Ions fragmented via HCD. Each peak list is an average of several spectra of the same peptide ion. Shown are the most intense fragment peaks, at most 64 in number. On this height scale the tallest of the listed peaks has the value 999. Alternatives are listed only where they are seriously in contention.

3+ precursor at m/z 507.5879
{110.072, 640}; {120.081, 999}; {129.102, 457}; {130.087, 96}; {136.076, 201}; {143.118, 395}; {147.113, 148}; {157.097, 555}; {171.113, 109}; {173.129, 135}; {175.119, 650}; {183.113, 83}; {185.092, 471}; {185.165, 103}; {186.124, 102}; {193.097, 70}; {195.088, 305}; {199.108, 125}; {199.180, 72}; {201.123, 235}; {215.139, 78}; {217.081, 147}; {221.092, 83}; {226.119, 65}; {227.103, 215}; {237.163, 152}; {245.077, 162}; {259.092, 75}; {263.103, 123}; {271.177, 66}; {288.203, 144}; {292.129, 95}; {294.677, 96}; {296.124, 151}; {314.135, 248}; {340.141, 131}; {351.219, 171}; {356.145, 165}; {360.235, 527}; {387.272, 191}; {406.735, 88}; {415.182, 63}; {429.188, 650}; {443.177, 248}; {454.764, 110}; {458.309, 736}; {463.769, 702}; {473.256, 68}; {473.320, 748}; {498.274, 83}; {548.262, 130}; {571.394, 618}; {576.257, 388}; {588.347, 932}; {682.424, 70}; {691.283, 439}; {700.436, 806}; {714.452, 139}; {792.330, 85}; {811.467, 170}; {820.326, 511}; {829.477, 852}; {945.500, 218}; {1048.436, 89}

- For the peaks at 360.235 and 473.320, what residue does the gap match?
  A residue mass of 113.084, that of leucine or isoleucine (L/I), matches the observed gap of 113.085.

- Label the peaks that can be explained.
  175.119	y1
360.235	y3
473.320	y4
237.163	y4 2+
588.347	y5
294.677	y5 2+
351.219	y6 2+
945.500	y8
473.256	y8 2+
195.088	b2
429.188	b4
576.257	b5
691.283	b6
820.326	b7
1048.436	b9
406.735	y7-H2O 2+
340.141	b3-H2O
548.262	a5
792.330	a7
143.118	int. LG-CO
171.113	int. LG
186.124	int. GK
193.097	int. GY-CO
217.081	int. N[+0.9840]E-CO
221.092	int. GY
245.077	int. N[+0.9840]E
263.103	int. FN[+0.9840]
292.129	int. GYA
110.072	imm. H
120.081	imm. F
136.076	imm. Y

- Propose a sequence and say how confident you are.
  HGYAFN[+0.9840]ELDLGKR
Estimated confidence: confident